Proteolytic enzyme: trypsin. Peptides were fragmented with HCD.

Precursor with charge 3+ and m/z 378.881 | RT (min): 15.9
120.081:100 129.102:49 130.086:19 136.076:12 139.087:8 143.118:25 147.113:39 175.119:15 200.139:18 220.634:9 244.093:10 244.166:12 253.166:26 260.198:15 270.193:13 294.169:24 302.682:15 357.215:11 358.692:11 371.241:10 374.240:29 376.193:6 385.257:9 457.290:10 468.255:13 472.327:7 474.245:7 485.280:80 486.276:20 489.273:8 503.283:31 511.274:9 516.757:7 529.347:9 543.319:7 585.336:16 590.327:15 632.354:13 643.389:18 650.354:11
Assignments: 147.113 = y1+ +K, 260.198 = y2+ +I, 374.240 = y3+ +N, 503.283 = y4+ +E, 650.354 = y5+ +F, 511.274 = y8++ +RTN, 270.193 = b2+ +LR, 371.241 = b3+ +T, 485.280 = b4+ +N, 632.354 = b5+ +F, 129.102 = y1-H2O+, 130.086 = y1-NH3+, 357.215 = y3-NH3+, 253.166 = b2-NH3+, 468.255 = b4-NH3+, 457.290 = a4+, 244.093 = internal EN, 120.081 = immonium F
Candidate: LRTNFENIK
Conf.: confident, 99%
Modifications: none; Chemical formula: C50H83N15O15; Theoretical neutral mass: 1133.6193 Da; Explained intensity: 64%; Cleavages seen: 8 of 8; Precursor neutral mass: 1133.621 Da; Order not shown by the fragments: none